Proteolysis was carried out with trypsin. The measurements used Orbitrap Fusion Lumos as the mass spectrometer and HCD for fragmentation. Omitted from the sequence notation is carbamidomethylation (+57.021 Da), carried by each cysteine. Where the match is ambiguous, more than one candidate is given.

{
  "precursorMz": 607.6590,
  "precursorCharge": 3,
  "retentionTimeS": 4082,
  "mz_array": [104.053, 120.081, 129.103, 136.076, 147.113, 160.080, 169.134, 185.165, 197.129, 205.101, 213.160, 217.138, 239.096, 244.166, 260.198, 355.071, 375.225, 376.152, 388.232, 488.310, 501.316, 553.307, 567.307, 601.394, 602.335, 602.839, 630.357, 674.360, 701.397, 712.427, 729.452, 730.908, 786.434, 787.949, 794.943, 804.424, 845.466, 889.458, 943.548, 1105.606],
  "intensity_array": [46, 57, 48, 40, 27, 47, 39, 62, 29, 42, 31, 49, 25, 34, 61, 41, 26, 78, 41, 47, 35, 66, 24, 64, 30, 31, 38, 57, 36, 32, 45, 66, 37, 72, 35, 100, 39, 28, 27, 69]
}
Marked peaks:
| m/z | ion |
|---|---|
| 1105.61 | y9 |
| 553.31 | y9++ |
| 730.91 | y12++ |
| 120.08 | imm F |
| 129.10 | y1-H2O |
| 104.05 | imm M |
| 205.10 | a2 |
| 845.47 | y14++ |
| 786.43 | y13-NH3++ |
| 794.94 | y13++ |
| 244.17 | y2 |
| 147.11 | y1 |
Sequence: MTQIEIPLKFDNFPK
How sure: almost certain, 99%
Molecular formula: C85H133N19O23S
Theoretical neutral mass: 1819.9542 Da
Intensity explained: 31%
Bonds covered: 6 of 14